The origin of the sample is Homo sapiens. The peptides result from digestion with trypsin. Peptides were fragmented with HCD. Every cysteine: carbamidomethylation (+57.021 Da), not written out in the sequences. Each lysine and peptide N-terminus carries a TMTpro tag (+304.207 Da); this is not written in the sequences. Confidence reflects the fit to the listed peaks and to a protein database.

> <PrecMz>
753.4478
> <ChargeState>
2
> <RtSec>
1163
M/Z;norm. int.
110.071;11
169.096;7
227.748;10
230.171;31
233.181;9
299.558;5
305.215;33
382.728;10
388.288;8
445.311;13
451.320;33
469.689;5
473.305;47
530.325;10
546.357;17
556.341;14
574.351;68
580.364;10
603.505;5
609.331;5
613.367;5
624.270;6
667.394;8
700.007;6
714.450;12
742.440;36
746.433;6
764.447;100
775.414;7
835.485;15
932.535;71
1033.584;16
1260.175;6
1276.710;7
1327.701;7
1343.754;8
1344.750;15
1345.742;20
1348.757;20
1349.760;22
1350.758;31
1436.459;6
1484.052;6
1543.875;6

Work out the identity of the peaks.
ion	m/z
y_1 +K	451.320
y_2 +E	580.364
y_3 +S	667.394
y_4 +P	764.447
y_4^2+	382.728
y_5 +A	835.485
y_6 +P	932.535
y_7 +T	1033.584
b_2 +PA	473.305
b_3 +T	574.351
b_5 +PA	742.440
y_4-18	746.433
b_3-18	556.341
a_2	445.311
a_3	546.357
a_5	714.450
int. PA	169.096
tag ion	305.215

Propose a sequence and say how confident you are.
PATPAPSEK
Probability correct: 99%